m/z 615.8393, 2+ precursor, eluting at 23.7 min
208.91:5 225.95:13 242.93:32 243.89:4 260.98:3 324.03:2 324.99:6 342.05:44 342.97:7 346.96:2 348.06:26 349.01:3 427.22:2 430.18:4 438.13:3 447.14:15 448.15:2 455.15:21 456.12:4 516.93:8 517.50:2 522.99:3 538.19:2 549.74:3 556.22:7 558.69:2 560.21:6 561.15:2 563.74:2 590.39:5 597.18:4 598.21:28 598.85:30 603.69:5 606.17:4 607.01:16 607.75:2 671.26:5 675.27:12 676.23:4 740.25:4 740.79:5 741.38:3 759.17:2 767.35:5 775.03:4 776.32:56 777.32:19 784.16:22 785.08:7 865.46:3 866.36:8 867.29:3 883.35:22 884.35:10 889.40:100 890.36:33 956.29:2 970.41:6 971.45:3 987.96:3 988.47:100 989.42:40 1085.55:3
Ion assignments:
mz,ion
225.95,b2-NH3+
242.93,b2+
260.98,y2+
324.03,b3-H2O+
324.99,b3-NH3+
342.05,b3+
348.06,y3+
427.22,a4+
430.18,y4-NH3+
438.13,b4-NH3+
447.14,y4+
448.15,y4+ M+1
455.15,b4+
456.12,b4+ M+1
538.19,b5-H2O+
556.22,b5+
558.69,y10++
560.21,y5+
561.15,y5+ M+1
607.01,precursor-H2O++
671.26,b6+
675.27,y6+
676.23,y6+ M+1
767.35,b7-NH3+
776.32,y7+
777.32,y7+ M+1
865.46,b8-H2O+
866.36,b8-NH3+
867.29,b8-NH3+ M+1
883.35,b8+
884.35,b8+ M+1
889.40,y8+
890.36,y8+ M+1
988.47,y9+
989.42,y9+ M+1
Best candidate: NQVITDIVSNK
Match probability: 99%
Mods: none | Precursor mass error: +2.0 ppm | Explained intensity: 78% | Bond coverage: 9 of 10 | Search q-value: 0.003 | Neutral mass: 1229.664 Da | Specificity: one end was not made by the enzyme | Order not shown by the fragments: N10-K11

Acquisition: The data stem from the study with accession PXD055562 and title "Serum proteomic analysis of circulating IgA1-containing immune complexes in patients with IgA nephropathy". Protein cleavage by trypsin. The peptides were measured on LTQ Orbitrap Velos. Low-resolution MS/MS; allow 0.5 m/z on fragment masses.